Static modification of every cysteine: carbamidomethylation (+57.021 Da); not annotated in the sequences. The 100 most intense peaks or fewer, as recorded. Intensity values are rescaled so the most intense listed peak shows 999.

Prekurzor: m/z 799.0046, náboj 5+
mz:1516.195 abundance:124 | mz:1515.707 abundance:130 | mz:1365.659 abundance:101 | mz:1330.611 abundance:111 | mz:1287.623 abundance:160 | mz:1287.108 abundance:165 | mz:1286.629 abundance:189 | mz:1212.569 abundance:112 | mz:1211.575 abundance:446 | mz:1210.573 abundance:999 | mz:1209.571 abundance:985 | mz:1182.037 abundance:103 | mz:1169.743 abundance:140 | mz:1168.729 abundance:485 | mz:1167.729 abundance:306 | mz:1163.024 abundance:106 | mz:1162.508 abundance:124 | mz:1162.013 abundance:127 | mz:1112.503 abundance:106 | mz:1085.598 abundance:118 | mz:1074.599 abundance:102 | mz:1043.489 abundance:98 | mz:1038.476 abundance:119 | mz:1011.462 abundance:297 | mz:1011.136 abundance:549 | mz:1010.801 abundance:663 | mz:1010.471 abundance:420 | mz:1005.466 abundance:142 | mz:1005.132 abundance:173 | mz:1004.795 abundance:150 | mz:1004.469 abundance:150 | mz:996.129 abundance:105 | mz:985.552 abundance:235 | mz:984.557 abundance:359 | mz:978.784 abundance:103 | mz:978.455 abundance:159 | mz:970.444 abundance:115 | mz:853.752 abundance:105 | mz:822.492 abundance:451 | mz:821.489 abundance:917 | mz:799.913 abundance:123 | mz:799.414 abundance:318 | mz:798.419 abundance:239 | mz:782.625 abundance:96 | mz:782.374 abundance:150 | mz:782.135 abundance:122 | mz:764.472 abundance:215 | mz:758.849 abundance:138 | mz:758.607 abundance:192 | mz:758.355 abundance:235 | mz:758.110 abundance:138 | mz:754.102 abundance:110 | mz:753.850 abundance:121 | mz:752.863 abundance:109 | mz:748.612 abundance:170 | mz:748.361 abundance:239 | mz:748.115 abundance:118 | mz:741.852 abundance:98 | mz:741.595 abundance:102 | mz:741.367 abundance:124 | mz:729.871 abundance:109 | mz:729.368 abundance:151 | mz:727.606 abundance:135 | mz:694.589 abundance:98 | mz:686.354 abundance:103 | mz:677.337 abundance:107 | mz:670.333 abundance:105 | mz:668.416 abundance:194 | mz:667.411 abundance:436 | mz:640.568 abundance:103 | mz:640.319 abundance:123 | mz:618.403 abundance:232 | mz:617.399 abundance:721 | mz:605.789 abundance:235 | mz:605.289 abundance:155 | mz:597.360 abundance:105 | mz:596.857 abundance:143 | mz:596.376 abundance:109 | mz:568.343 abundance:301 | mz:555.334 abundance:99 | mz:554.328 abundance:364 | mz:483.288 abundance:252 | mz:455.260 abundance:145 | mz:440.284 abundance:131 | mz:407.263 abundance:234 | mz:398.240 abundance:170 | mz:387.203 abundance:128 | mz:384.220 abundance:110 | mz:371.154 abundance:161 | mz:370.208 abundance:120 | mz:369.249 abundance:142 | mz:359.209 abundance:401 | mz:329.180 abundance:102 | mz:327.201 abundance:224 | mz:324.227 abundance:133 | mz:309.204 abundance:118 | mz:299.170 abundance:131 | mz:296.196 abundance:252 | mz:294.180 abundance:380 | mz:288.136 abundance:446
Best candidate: none found
Neutral mass: 3989.987 Da

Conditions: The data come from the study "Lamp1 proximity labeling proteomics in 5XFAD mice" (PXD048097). Sample: Mus musculus. Sample conditions: treatment: proximity labeling with Lamp1 bait. Digested with trypsin. The spectra come from Q Exactive, and fragmentation was by HCD.